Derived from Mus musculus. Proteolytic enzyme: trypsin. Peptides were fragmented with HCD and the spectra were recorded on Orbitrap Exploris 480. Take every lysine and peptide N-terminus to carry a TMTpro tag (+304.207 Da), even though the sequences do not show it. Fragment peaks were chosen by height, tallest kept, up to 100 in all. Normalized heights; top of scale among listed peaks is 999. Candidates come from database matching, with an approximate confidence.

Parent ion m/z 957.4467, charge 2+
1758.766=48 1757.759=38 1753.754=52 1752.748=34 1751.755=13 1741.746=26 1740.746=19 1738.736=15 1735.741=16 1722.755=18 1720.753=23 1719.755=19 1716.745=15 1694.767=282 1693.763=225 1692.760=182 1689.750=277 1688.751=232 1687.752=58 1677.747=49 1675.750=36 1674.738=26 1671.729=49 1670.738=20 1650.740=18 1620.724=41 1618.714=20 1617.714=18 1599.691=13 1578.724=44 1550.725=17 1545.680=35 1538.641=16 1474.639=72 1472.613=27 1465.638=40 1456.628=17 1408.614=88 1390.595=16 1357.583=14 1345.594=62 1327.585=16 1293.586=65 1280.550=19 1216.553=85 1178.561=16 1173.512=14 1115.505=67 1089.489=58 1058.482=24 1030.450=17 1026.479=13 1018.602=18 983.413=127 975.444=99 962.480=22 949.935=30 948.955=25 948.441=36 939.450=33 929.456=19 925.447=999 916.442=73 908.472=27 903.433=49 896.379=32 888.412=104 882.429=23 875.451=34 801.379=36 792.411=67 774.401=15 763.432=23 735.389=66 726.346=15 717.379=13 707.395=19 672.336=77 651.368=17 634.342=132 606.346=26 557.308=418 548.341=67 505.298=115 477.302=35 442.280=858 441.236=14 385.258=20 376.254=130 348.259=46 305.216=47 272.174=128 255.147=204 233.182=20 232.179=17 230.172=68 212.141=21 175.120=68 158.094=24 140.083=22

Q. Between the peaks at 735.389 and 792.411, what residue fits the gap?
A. The gap is 57.022, which matches glycine (G), residue mass 57.021.

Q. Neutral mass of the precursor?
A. The m/z less the proton mass (1.00728), all multiplied by 2, is 1912.879 Da.

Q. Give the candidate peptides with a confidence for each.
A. {"AEETGM[Oxidation]SSEDDGLPR": "firm, 99%"}

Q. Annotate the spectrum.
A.
175.120 y(1)
272.174 y(2)
385.258 y(3)
442.280 y(4)
557.308 y(5)
672.336 y(6)
801.379 y(7)
888.412 y(8)
975.444 y(9)
1280.550 y(12)
1538.641 y(14)
376.254 b(1)
505.298 b(2)
634.342 b(3)
735.389 b(4)
792.411 b(5)
939.450 b(6)
1026.479 b(7)
1357.583 b(10)
1472.613 b(11)
158.094 y(1)-NH3
255.147 y(2)-NH3
1058.482 y(10)-CH4SO
1115.505 y(11)-CH4SO
1216.553 y(12)-CH4SO
1345.594 y(13)-CH4SO
1474.639 y(14)-CH4SO
717.379 b(4)-H2O
774.401 b(5)-H2O
875.451 b(6)-CH4SO
962.480 b(7)-CH4SO
1178.561 b(9)-CH4SO
1293.586 b(10)-CH4SO
1408.614 b(11)-CH4SO
1465.638 b(12)-CH4SO
1578.724 b(13)-CH4SO
348.259 a(1)
477.302 a(2)
606.346 a(3)
707.395 a(4)
925.447 prec-CH4SO++
948.441 prec-H2O++
305.216 whole tag